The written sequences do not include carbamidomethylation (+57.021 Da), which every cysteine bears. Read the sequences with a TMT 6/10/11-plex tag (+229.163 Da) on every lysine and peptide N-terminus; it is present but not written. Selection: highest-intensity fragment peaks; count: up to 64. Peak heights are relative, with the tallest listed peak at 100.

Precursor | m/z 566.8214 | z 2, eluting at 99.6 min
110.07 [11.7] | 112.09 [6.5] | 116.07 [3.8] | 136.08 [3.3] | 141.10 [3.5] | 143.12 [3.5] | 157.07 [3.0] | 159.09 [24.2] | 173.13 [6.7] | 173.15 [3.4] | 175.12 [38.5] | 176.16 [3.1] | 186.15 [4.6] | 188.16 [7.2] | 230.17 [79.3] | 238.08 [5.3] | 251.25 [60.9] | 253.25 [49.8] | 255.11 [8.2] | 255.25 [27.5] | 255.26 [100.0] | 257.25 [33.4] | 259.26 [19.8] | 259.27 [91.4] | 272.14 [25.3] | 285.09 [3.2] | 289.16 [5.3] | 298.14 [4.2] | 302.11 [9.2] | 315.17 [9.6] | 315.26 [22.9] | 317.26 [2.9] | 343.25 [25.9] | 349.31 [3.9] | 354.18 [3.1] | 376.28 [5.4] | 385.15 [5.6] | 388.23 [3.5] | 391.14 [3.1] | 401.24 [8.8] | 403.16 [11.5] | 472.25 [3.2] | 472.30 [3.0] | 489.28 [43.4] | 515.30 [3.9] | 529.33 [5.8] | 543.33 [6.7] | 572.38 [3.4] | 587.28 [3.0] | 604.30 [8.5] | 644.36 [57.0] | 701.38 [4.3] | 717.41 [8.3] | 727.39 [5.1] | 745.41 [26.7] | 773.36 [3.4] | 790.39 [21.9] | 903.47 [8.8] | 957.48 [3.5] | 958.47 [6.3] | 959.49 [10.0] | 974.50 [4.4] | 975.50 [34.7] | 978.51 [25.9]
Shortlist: {"IWDTVNR": "99%"}
Modified residues: only the fixed ones
Elemental formula: C48[13C]4H82N13[15N]O14
Share of listed intensity explained: 42%
Bond coverage: 6 of 6
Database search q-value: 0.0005
Protein: Actin-interacting protein 1 (MGAL_10B076930, A0A8B6HDB4)
Location: 85-91
Precursor neutral mass: 1131.628 Da
Order taken from the database: none
Peak annotations:
ion	m/z
imm R-NH3	112.09
imm W	159.09
y1+	175.12
intact tag	230.17
y2-NH3+	272.14
y2+	289.16
int. TVN	315.17
a1+	315.26
b1+	343.25
int. WDT-H2O	385.15
y3+	388.23
int. WDT	403.16
y4-NH3+	472.25
y4+	489.28
b2+	529.33
y5-NH3+	587.28
y5+	604.30
b3+	644.36
a4+	717.41
b4-H2O+	727.39
b4+	745.41
y6-NH3+	773.36
y6+	790.39

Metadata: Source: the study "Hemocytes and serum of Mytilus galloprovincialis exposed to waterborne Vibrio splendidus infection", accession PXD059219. The sample material stems from Mytilus galloprovincialis. Sample details: run type: fraction series; material: hemocytes; tmt mix: 5 control and 5 Vibrio splendidus infected pools; fraction: high pH fraction 6. For digestion, trypsin was used. The data come from LTQ Orbitrap Elite.